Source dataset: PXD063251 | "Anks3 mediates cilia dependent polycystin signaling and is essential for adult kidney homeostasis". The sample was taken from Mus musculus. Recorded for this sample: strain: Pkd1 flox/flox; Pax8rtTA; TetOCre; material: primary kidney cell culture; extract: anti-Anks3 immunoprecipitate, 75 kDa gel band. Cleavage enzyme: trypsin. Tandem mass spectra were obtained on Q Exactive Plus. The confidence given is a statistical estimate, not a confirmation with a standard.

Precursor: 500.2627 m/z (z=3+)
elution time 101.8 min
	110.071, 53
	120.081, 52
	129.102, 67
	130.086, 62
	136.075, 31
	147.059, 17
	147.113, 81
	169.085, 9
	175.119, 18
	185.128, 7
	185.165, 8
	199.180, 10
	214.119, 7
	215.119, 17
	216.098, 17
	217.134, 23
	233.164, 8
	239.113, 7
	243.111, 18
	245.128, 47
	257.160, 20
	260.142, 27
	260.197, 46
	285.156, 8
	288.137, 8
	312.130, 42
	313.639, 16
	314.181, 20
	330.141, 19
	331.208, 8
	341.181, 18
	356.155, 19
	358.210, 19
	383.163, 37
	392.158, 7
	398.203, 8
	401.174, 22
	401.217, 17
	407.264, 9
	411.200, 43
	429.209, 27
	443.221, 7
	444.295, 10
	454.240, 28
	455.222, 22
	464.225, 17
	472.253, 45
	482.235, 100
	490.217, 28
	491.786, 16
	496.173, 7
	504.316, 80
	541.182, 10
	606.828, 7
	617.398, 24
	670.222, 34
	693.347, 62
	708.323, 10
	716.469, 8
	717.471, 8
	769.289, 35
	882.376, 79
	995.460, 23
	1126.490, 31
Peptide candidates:
- LC[+71.0371]NDHEVLPFIK: 0.90
Chemical formula: C68H107N17O19S
Error: +0.9 ppm
Matched intensity: 43%
Backbone bonds with an ion: 9 of 11
Organism: Mus musculus
Precursor neutral mass: 1497.766 Da
Labelled peaks:
| m/z | ion |
|---|---|
| 110.07 | immonium H |
| 120.08 | immonium F |
| 129.10 | y1-H2O |
| 130.09 | y1-NH3 |
| 147.11 | y1 |
| 260.14 | a2 |
| 260.20 | y2 |
| 288.14 | b2 |
| 358.21 | int LPF |
| 392.16 | b6++ |
| 407.26 | y3 |
| 491.79 | y8++ |
| 504.32 | y4 |
| 541.18 | int C[+71.0371]NDH |
| 617.40 | y5 |
| 693.35 | y11++ |
| 716.47 | y6 |
| 882.38 | b7 |
| 995.46 | b8 |